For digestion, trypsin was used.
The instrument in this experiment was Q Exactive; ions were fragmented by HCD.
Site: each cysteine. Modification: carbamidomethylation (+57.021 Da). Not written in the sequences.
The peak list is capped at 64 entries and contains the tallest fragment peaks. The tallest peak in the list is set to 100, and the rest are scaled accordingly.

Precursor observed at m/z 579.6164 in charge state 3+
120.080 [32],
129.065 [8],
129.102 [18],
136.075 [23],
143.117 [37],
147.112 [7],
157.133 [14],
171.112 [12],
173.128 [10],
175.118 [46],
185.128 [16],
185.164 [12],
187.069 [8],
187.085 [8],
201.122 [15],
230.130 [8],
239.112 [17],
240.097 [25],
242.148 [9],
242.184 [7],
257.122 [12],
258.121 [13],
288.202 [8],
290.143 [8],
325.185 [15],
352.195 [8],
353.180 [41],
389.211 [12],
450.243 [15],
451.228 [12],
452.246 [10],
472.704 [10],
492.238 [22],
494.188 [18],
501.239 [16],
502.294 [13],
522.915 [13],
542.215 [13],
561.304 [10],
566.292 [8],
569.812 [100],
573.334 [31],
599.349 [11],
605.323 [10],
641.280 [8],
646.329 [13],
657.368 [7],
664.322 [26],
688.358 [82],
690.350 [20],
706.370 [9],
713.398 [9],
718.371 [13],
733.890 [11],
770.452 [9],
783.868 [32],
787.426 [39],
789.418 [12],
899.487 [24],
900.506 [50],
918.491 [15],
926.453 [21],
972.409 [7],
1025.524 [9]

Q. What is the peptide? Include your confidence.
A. AVPCFHVGYTITTDR
Probability correct: 99%

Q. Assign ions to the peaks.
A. 175.118 -> y1, 290.143 -> y2, 492.238 -> y4, 605.323 -> y5, 706.370 -> y6, 926.453 -> y8, 1025.524 -> y9, 783.868 -> y13(2+), 522.915 -> y13(3+), 171.112 -> b2, 688.358 -> y6-18, 143.117 -> a2, 542.215 -> int. PCFH, 641.280 -> int. PCFHV, 120.080 -> imm(F), 136.075 -> imm(Y)